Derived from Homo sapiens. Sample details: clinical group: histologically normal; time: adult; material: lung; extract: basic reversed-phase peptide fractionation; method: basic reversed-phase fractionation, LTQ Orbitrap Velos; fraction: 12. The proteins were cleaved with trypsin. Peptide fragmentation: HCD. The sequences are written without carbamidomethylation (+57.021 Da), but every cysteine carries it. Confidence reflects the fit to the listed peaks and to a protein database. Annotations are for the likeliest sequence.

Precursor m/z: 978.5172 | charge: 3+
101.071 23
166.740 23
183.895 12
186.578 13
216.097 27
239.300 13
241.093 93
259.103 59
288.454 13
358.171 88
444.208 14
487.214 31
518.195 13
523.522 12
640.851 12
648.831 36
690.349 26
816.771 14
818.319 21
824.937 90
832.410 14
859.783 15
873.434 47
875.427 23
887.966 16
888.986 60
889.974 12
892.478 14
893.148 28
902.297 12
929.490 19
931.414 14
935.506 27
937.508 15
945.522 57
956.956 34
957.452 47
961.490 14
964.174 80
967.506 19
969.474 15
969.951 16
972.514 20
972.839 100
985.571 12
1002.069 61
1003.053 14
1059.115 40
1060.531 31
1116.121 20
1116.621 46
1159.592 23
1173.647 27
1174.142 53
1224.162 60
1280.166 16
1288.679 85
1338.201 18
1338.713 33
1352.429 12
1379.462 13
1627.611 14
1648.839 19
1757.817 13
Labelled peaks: y7 at 832.410; y9 at 1060.531; y10 at 1159.592; y11++ at 648.831; y15 at 1648.839; y15++ at 824.937; y16++ at 888.986; y17++ at 945.522; y18++ at 1002.069; y20++ at 1116.121; y21++ at 1173.647; y22++ at 1224.162; y23++ at 1288.679; y24++ at 1338.201; y24+++ at 892.478; b2 at 259.103; b3 at 358.171; b4 at 487.214; b7 at 818.319; b8 at 931.414; b16++ at 887.966; b17++ at 937.508; y4-H2O at 444.208; y23-NH3++ at 1280.166; b2-H2O at 241.093; precursor-H2O+++ at 972.514; precursor-NH3+++ at 972.839; imm Q at 101.071; y20++ iso1 at 1116.621; y21++ iso1 at 1174.142; y24++ iso1 at 1338.713
Peptide: [Carbamyl]-SQVETDDLILKPGVVHVIDVDRGEEK (confident)
Mods: carbamylation on the N-terminus; Chemical formula: C126H209N35O45; Calculated monoisotopic mass: 2932.5142 Da; Bond coverage: 14 of 25; Species: Homo sapiens; Precursor neutral mass: 2932.530 Da